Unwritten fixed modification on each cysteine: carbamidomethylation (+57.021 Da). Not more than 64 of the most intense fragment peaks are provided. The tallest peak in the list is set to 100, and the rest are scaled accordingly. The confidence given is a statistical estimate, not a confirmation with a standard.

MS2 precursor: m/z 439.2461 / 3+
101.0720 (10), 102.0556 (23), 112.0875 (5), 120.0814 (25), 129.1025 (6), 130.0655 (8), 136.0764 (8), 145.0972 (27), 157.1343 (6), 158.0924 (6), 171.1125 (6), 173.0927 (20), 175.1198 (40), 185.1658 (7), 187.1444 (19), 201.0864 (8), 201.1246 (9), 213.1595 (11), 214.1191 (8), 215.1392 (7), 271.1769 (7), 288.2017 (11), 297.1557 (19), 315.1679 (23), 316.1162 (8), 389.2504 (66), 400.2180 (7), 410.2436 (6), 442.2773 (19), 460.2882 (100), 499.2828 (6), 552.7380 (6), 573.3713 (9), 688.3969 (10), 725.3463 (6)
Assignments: 175.1198 y1 +R | 288.2017 y2 +L | 389.2504 y3 +T | 460.2882 y4 +A | 573.3713 y5 +L | 688.3969 y6 +D | 214.1191 b2 +VN | 315.1679 b3 +T | 499.2828 b5 +LA | 158.0924 y1-NH3 | 271.1769 y2-NH3 | 442.2773 y4-H2O | 400.2180 y7-H2O^2 | 297.1557 b3-H2O | 410.2436 b4-H2O | 725.3463 b7-H2O | 145.0972 internal AT-CO | 173.0927 internal AT | 187.1444 internal TL-CO | 201.0864 internal AE | 215.1392 internal TL | 316.1162 internal AED | 102.0556 imm(E) | 112.0875 imm(R-NH3)
Best hit: VNTLAEDLATLR (0.99)
Modifications: none | Explained intensity: 82% | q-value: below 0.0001 | Taxon: Paracoccus denitrificans

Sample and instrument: Source species: Paracoccus denitrificans PD1222. Enzymatic digestion was performed using trypsin. Note that the instrument was Q Exactive.